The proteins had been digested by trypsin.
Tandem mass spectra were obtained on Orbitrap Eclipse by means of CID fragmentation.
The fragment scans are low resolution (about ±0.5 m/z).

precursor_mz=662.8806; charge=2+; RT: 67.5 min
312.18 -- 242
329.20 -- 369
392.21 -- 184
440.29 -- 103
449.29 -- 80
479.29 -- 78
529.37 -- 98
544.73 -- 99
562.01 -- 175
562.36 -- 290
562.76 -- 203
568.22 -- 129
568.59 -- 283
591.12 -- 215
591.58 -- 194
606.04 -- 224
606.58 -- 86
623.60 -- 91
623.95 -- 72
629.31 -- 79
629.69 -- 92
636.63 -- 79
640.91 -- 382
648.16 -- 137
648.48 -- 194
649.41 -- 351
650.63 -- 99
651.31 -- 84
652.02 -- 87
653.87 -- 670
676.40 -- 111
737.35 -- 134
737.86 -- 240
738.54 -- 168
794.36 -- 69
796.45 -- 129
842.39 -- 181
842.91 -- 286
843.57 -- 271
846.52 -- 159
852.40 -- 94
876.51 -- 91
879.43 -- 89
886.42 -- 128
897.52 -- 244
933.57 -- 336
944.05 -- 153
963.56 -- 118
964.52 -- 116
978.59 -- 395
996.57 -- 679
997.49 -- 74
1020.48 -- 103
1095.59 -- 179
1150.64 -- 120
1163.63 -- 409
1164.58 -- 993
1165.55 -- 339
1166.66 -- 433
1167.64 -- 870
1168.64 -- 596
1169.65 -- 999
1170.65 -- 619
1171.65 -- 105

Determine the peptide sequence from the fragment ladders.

From precursor m/z 662.8806 and charge 2+, the neutral mass comes to 1323.747 Da.

y-ion series, C-terminus onward, starting at 19.018 (water plus a proton):
y 329.20: +310.18 = a gap that may be F + Y, or M(+15.99) + Y (this step gives no order)
y 529.37: +200.17 = a gap that may be A + E, or L/I + S, or T + V (this step gives no order)
y 676.40: +147.03 = F
y 846.52: +170.12 = a gap that may be A + V, or G + L/I (this step gives no order)
y 933.57: +87.05 = S
From: last y ion; to: whole peptide (MH+); difference: 391.18 = S with the terminal +304.21

For the b series, read from the N-terminus and start from a proton (1.007):
b1 392.21: +391.20 = S with the terminal +304.21
b2 479.29: +87.08 = S
b4 649.41: +170.12 = a gap that may be A + V, or G + L/I (this step gives no order)
b5 796.45: +147.04 = F
b6 897.52: +101.07 = T
b7 996.57: +99.05 = V
b9 1150.64: +154.07 = a gap that may be G + P (this step gives no order)
Beyond the last b ion, up to the whole peptide (MH+, less water): 156.10 = R

Combined: (tmtpro)-SS<170.12>FTV<154.07>R. These steps give only the mass of each gap.

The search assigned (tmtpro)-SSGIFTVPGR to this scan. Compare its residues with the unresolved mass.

170.12 = GI (calculated 170.106)
154.07 = PG (calculated 154.074)
Peptide mass: 1323.747 Da (calculated).

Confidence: near certain
Annotation:
312.18	y3-NH3+
329.20	y3+
392.21	b1+
479.29	b2+
529.37	y5+
649.41	b4+
653.87	p-H2O++
676.40	y6+
796.45	b5+
846.52	y8+
879.43	b6-H2O+
897.52	b6+
933.57	y9+
978.59	b7-H2O+
996.57	b7+
997.49	b7+ iso1
1150.64	b9+